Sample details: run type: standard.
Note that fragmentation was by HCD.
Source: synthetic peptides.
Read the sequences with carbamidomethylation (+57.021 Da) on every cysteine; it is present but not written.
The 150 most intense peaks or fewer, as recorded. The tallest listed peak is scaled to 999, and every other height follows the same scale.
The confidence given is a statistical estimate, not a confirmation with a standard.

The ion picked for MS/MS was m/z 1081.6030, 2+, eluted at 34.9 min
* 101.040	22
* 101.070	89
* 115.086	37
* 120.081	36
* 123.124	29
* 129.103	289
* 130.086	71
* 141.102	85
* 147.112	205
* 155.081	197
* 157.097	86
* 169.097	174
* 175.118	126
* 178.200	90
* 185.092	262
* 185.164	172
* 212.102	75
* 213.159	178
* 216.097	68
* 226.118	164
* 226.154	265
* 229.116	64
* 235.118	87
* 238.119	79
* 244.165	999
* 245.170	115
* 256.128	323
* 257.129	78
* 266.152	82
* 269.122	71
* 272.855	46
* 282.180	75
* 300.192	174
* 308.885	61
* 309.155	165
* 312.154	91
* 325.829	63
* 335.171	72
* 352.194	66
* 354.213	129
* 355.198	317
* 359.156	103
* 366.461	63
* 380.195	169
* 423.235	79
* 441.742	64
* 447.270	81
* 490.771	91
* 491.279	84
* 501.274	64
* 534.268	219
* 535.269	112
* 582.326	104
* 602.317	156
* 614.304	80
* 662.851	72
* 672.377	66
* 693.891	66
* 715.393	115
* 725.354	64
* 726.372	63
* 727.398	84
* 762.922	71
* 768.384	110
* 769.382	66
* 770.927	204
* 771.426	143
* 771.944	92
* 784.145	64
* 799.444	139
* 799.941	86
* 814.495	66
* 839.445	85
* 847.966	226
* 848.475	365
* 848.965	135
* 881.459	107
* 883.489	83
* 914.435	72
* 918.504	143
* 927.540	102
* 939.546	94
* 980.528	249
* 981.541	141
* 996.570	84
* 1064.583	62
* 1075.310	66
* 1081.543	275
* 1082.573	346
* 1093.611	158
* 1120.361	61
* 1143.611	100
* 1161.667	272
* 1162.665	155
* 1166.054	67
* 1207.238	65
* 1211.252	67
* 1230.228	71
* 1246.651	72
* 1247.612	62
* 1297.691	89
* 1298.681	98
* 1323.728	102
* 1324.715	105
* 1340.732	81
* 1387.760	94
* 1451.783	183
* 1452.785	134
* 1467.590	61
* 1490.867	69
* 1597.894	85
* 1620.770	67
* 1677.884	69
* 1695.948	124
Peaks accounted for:
ion	m/z
y1	147.112
y2	244.165
y4	501.274
y5	602.317
y6	715.393
y8	927.540
y10	1161.667
y12^2	693.891
y14^2	770.927
y15	1597.894
y15^2	799.444
y16^2	847.966
y17^2	883.489
b2	213.159
b3	300.192
y1-18	129.103
y1-17	130.086
y2-18	226.154
y3-18	354.213
y3-17	355.198
y16-17	1677.884
y16-17^2	839.445
b3-18	282.180
b16-18^2	771.944
a2	185.164
internal-GPG	212.102
internal-APG	226.118
internal-SPA-18	238.119
internal-SPA	256.128
internal-PAP	266.152
internal-PGPG	309.155
internal-TEQ	359.156
internal-PGPQ	380.195
internal-PHLV	447.270
internal-PGPGPQ	534.268
internal-PGPQPH	614.304
Imm-Q	101.070
y2 isotope	245.170
internal-SPA isotope	257.129
internal-PGPGPQ isotope	535.269
y14^2 isotope	771.426
y15^2 isotope	799.941
y10 isotope	1162.665
Best match: LVSPAPGPGPQPHLVITEQPK, 99%
Molecular formula: C99H160N26O28
Theoretical neutral mass: 2161.1895 Da
Precursor mass error: +0.9 ppm
Matched intensity: 49%
Residues the ladder does not order: L1-V2, P8-G9, P10-Q11, P12-H13, L14-V15, E18-Q19